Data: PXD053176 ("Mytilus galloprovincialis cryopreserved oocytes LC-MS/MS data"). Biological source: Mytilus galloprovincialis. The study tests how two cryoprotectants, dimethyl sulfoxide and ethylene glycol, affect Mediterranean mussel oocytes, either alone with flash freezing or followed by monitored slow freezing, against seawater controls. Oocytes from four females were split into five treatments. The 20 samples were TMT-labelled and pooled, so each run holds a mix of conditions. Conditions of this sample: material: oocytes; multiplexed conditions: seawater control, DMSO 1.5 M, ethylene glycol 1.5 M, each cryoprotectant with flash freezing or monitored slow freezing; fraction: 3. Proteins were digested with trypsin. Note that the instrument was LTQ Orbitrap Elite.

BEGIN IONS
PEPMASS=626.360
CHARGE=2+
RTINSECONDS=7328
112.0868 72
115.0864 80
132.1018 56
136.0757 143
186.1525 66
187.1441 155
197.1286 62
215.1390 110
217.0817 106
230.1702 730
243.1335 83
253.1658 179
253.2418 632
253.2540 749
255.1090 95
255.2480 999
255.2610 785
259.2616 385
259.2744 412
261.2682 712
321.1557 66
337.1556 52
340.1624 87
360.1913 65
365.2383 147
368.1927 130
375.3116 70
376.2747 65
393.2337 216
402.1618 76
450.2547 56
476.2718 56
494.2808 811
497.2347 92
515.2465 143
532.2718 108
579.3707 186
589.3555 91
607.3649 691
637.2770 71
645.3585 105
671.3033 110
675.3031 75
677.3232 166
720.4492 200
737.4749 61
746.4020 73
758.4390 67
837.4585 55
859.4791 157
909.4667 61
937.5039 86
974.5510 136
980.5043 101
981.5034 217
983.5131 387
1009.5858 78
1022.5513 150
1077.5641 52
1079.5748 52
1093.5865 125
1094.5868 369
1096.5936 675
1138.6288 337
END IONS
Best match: [+229.1629]-YTILRDEL
How sure: 0.99
Alternatives: nothing close
Molecular formula: C54[13C]4H95N12[15N]O17 | Monoisotopic mass: 1250.7073 Da | Matched intensity: 29% | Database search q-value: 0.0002 | Species: Mytilus galloprovincialis | Neutral mass: 1250.705 Da
Annotation: 112.09 (immonium R-NH3) | 132.10 (y1) | 136.08 (immonium Y) | 230.17 (cleaved tag) | 243.13 (y2-H2O) | 365.24 (a1) | 393.23 (b1) | 476.27 (b2-H2O) | 494.28 (b2) | 515.25 (y4-NH3) | 532.27 (y4) | 579.37 (a3) | 589.36 (b3-H2O) | 607.36 (b3) | 645.36 (y5) | 720.45 (b4) | 758.44 (y6) | 974.55 (b6-NH3)